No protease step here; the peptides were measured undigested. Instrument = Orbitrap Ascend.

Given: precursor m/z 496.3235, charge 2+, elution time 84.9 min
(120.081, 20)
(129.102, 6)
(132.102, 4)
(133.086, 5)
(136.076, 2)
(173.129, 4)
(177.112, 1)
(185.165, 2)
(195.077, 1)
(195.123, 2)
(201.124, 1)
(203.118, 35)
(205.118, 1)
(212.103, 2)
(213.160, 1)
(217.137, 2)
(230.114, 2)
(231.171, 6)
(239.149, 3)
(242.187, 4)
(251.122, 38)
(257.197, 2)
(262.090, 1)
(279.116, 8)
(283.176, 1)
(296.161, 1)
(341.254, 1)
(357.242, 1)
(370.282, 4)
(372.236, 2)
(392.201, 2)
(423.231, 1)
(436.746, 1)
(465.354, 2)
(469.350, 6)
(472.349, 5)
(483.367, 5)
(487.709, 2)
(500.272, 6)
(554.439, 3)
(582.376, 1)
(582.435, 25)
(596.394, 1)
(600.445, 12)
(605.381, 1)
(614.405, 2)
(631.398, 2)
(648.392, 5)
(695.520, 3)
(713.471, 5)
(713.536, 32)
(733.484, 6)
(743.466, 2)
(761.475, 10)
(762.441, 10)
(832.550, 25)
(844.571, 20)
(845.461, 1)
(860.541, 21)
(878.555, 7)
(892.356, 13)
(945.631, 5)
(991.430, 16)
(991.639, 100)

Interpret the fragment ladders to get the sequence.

The 2+ precursor at m/z 496.3235 corresponds to a neutral mass of 990.632 Da.

y ions in order from the C-terminus, measured from water plus a proton (19.018):
y1 132.102: +113.084 = L/I
y2 231.171: +99.069 = V
y4 472.349: +241.178 = a gap that could be K + L/I
y5 600.445: +128.096 = K
y6 713.536: +113.091 = L/I
y7 844.571: +131.035 = M
Gap from the last y ion to MH+: 147.07 = F

b ladder (N-terminus first), start = proton (1.007):
b2 279.116: +278.109 = a gap that could be D + Y, or F + M
b3 392.201: +113.085 = L/I
b5 648.392: +256.191 = possibly K + K
b6 761.475: +113.083 = L/I
b7 860.541: +99.066 = V
Delta mass, final b ion to full peptide (MH+ minus water): 113.09 = L/I

From b 648.392, y 472.349 and the neutral mass: 128.09 = K

Peptide match FMLKKIVL; calc. mass 990.630 Da. The steps do not tell L from I, so the letters chosen there are not shown by the ladders.

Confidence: very strong
Peaks accounted for: 991.639 (p) | 251.122 (a2) | 713.536 (y6) | 832.550 (a7) | 860.541 (b7) | 120.081 (imm F) | 844.571 (y7) | 600.445 (y5) | 761.475 (b6) | 279.116 (b2) | 469.350 (internal KKIV) | 231.171 (y2) | 733.484 (a6) | 483.367 (internal LKKI) | 472.349 (y4) | 648.392 (b5) | 370.282 (internal LKK) | 132.102 (y1) | 743.466 (b6-H2O) | 392.201 (b3) | 372.236 (b6-H2O^2+) | 213.160 (y2-H2O) | 341.254 (internal KIV)